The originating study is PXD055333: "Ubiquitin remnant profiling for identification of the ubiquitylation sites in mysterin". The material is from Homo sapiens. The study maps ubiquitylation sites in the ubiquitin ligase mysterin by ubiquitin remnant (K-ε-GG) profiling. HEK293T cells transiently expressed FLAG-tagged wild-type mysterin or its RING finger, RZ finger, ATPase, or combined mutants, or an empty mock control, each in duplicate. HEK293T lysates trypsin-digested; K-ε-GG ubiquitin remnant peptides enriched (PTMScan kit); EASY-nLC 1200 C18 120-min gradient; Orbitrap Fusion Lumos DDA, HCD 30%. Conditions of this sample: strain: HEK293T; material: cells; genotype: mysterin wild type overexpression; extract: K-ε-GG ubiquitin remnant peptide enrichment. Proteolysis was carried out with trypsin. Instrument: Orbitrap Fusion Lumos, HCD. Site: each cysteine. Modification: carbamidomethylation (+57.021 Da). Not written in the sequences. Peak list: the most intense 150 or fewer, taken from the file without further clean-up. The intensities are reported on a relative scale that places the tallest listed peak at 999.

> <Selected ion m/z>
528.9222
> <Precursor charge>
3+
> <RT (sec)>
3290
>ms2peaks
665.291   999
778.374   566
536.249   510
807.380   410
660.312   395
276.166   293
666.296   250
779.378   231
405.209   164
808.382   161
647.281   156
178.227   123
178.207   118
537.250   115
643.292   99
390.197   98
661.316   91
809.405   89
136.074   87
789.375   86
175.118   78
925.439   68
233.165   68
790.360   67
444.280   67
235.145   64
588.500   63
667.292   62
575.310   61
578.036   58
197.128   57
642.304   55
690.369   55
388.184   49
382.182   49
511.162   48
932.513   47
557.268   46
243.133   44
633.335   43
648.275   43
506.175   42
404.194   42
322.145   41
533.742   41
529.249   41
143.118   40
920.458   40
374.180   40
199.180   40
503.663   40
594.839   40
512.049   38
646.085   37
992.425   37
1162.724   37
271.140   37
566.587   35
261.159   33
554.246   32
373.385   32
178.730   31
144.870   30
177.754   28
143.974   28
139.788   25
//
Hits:
- MK(+114.04)SQAFIEMETR, 98%
PTMs: a diglycine remnant of ubiquitin on K2 | Monoisotopic mass: 1583.7436 Da | Bonds covered: 7 of 11 | From protein: Matrin-3 (MATR3, P43243) | Position in protein: 531-542 | Precursor neutral mass: 1583.745 Da
Assigned peaks:
175.118	y1
276.166	y2
405.209	y3
536.249	y4
665.291	y5
778.374	y6
925.439	y7
660.312	b5
807.380	b6
404.194	b6(2+)
920.458	b7
388.184	y3-NH3
647.281	y5-H2O
642.304	b5-H2O
322.145	b5-NH3(2+)
789.375	b6-H2O
790.360	b6-NH3
233.165	int FI-CO
243.133	int IE
261.159	int FI
537.250	y4 iso1
661.316	b5 iso1
666.296	y5 iso1
779.378	y6 iso1
808.382	b6 iso1